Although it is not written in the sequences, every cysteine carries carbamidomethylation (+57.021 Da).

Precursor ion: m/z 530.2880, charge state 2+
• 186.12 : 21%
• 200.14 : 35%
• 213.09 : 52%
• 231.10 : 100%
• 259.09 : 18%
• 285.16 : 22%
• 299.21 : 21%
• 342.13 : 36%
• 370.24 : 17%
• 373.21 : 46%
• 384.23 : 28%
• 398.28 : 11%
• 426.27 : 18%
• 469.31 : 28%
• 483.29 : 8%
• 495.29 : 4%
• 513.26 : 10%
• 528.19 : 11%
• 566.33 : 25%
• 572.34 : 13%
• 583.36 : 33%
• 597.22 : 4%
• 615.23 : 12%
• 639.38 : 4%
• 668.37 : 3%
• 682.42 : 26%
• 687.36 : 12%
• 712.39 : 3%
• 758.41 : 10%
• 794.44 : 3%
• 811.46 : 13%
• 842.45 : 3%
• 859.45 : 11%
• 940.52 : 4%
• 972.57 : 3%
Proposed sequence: AKVAVNVEET - 99%
Calculated monoisotopic mass: 1058.5608 Da
Mass error: +0.6 ppm
Intensity explained: 57%
Bonds covered: 7 of 9
Specificity: one end was not made by the enzyme
Stretches of unproven order: A1-K2, E9-T10
Annotated peaks: 200.14: b2+; 231.10: y2-H2O+; 259.09: EE internal; 285.16: AVN internal; 299.21: b3+; 370.24: b4+; 384.23: VAVN internal; 398.28: KVAV internal; 469.31: b5+; 566.33: b6-NH3+; 583.36: b6+; 682.42: b7+; 794.44: b8-NH3+; 811.46: b8+

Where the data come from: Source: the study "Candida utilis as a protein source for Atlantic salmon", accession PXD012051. Material from Salmo salar was analysed. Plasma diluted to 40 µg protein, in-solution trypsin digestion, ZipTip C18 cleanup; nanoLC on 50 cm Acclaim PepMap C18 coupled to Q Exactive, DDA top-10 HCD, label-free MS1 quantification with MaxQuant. Digest: trypsin. Run on Q Exactive.